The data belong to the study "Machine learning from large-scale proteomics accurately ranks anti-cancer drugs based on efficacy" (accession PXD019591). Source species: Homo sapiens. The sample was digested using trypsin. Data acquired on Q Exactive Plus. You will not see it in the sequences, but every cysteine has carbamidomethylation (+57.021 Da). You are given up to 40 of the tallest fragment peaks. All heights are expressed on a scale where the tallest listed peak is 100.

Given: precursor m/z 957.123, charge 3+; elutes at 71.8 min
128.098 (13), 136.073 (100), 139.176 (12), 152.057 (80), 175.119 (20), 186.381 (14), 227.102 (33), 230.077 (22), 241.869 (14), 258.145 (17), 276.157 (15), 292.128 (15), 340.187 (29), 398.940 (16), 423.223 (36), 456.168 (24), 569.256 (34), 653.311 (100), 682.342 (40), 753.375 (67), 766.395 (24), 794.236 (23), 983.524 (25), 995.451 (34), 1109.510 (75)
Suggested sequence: NDPEILAMTNLVSAYQNNDITEFEK 90%
Mods: none; Formula: C124H193N31O45S; Share of listed intensity explained: 71%; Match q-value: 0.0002; From protein: COP9 signalosome complex subunit 2 (COPS2, P61201); Protein positions: 304-328; Observed mass: 2868.347 Da; Order not shown by the fragments: N1-D2, P3-E4, M8-Q16, N17-D19, T21-E22, E24-K25
Annotation:
  136.073 imm(Y)
  227.102 internal PE
  230.077 b2
  258.145 y2-H2O
  276.157 y2
  292.128 internal YQ
  340.187 internal PEI
  423.223 y3
  456.168 b4
  569.256 b5
  653.311 y5
  682.342 b6
  753.375 b7
  766.395 y6
  1109.510 y9